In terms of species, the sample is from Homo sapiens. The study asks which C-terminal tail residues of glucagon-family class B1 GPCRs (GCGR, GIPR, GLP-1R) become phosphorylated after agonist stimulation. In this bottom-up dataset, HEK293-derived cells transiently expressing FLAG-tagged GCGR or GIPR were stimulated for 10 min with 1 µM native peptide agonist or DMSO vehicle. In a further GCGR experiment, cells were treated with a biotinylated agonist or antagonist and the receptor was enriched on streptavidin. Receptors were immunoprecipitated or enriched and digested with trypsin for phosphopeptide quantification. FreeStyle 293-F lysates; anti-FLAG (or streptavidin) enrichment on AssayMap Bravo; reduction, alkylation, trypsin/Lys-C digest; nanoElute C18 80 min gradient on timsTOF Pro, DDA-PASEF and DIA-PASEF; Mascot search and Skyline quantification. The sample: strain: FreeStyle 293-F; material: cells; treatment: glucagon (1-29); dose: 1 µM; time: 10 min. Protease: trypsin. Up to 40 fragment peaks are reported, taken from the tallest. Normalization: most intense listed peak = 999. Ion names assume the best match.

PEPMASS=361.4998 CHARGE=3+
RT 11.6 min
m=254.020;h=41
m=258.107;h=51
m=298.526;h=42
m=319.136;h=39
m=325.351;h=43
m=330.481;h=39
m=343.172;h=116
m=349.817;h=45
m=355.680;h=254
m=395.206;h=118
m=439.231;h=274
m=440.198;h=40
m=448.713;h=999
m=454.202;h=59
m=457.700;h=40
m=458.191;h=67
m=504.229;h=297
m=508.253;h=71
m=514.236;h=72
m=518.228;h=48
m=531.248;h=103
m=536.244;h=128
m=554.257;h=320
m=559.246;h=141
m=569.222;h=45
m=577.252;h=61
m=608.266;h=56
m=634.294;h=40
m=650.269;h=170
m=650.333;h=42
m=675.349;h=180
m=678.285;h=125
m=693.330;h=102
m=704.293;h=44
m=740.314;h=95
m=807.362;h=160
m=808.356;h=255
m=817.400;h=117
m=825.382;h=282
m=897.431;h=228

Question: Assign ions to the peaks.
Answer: 439.231 y(3); 554.257 y(4); 355.680 y(5)++; 825.382 y(6); 448.713 y(7)++; 258.107 b(3); 536.244 y(4)-H2O; 693.330 y(5)-NH3; 807.362 y(6)-H2O; 808.356 y(6)-NH3; 440.198 y(7)-NH3++; 504.229 y(8)-H2O++; 343.172 int. ADR

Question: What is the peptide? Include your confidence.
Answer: GEADRDTYR - 0.99

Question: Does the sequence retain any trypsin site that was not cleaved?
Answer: The count is 1, after R5.

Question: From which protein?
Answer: Small ribosomal subunit protein eS10 (RPS10, P46783), residues 120 to 128.

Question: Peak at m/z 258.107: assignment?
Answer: m/z 258.107: b(3), the first 3 residues (GEA), charge 1+.

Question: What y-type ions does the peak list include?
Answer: y3, y4, y5, y6 and y7.